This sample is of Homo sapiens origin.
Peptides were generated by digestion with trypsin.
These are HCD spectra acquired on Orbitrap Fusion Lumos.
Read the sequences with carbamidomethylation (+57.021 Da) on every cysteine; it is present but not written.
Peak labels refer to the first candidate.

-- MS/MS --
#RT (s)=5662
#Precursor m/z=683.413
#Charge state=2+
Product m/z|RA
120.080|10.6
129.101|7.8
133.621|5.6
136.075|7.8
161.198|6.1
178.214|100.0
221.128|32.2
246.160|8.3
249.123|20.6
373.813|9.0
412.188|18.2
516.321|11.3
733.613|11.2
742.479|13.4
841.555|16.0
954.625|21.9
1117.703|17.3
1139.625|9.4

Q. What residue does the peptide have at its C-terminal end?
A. K, that is, lysine.

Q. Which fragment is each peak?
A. 516.32 -> y4; 742.48 -> y6; 841.56 -> y7; 954.63 -> y8; 1117.70 -> y9; 249.12 -> b2; 412.19 -> b3; 129.10 -> y1-H2O; 221.13 -> a2; 120.08 -> imm(F); 136.08 -> imm(Y)

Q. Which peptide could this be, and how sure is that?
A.
1. TFYLVLLQLQK (prob. 99%)

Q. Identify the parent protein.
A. Charged multivesicular body protein 7 (CHMP7, Q8WUX9), residues 196 to 206.

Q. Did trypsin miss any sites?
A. No site was missed.

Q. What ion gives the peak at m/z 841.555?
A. The ion observed at m/z 841.555 is y7. It represents the last 7 residues (VLLQLQK), charge 1+.

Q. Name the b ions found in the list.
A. b2 and b3.